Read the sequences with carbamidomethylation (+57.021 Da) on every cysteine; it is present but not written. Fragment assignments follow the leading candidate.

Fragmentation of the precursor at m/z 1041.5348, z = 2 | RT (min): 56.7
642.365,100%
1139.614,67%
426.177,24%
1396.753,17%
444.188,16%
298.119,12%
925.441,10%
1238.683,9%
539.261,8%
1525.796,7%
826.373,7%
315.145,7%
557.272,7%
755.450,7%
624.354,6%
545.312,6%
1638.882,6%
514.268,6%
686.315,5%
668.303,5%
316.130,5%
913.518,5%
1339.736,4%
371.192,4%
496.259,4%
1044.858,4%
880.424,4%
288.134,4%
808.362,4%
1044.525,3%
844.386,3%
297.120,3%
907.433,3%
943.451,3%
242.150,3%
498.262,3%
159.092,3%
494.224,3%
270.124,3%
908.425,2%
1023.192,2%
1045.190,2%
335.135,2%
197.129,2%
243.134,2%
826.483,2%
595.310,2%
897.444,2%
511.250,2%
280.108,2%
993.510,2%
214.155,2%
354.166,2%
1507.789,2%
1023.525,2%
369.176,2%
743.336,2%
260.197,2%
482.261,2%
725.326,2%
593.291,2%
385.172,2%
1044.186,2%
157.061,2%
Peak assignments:
y2+ 260.20
y5+ 545.31
y6+ 642.37
y7+ 755.45
y8+ 826.48
y9+ 913.52
y11+ 1139.61
y12+ 1238.68
y13+ 1339.74
y14+ 1396.75
y15+ 1525.80
y16+ 1638.88
b2+ 316.13
b3+ 444.19
b4+ 557.27
b5+ 686.32
b6+ 743.34
b7+ 844.39
b8+ 943.45
y15-H2O+ 1507.79
b2-H2O+ 298.12
b3-H2O+ 426.18
b4-H2O+ 539.26
b5-H2O+ 668.30
b6-H2O+ 725.33
b7-H2O+ 826.37
b8-H2O+ 925.44
a2+ 288.13
internal VP 197.13
internal QL-CO 214.16
internal QL 242.15
internal LE 243.13
internal WQ 315.15
internal QLE 371.19
internal PESA 385.17
internal PPGML 496.26
internal PESALP 595.31
immonium W 159.09
Top hit: EWQLEGTVPESALPPGMLK (confidence 99%)
Modified residues: none; Molecular formula: C94H148N22O29S; Precursor error: +2.3 ppm; Intensity explained: 84%; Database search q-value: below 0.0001; Neutral mass: 2081.055 Da; Order not shown by the fragments: E1-W2, P9-E10, P15-M17, L18-K19

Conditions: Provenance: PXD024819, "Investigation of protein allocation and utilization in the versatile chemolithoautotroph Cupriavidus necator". Sample: Cupriavidus necator H16. The sample: strain: H16 (DSM 428); genome: GCA_000009285.2; material: whole cells; setting: chemostat steady state; medium: minimal medium, ammonium limitation (fructose carbon source); dilution rate: 0.25 per hour. The protease used was trypsin. Instrument = Q Exactive HF; fragmentation = HCD.